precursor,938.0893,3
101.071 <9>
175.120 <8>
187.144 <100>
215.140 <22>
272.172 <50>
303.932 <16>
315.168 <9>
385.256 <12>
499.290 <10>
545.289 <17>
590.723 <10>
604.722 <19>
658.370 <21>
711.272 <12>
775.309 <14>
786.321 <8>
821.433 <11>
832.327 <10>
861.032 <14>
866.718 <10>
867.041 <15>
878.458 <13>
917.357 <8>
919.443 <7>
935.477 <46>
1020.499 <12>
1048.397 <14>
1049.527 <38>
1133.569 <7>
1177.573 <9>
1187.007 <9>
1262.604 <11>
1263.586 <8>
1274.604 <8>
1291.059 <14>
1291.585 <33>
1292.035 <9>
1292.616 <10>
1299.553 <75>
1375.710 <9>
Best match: TIPEAC[+57.0215]RGDMMC[+57.0215]VNQNGGYLC[+57.0215]IPR (confidence 90%)
Formula: C114H186N36O37S5 | Monoisotopic mass: 2811.2383 Da | Error: +2.8 ppm | Intensity explained: 61% | Bond coverage: 11 of 23 | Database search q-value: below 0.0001 | From protein: Fibulin-5 (Fbln5, Q9WVH9) | Position in protein: 48-71 | Protein's organism: Mus musculus | Precursor neutral mass: 2811.246 Da
Labelled peaks: imm Q 101.071, y1 175.120, a2 187.144, b2 215.140, y2 272.172, y3 385.256, y4 545.289, y5 658.370, y6 821.433, y7 878.458, y8 935.477, y9 1049.527, y10 1177.573, y11-NH3 1274.604, y22-NH3++ 1291.059, y22++ 1299.553

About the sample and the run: The analysed material came from Mus musculus. Recorded for this sample: genotype: wild type; health: healthy. Protease for the digest: trypsin. Instrument used: Q Exactive HF-X. Fragmentation used: HCD.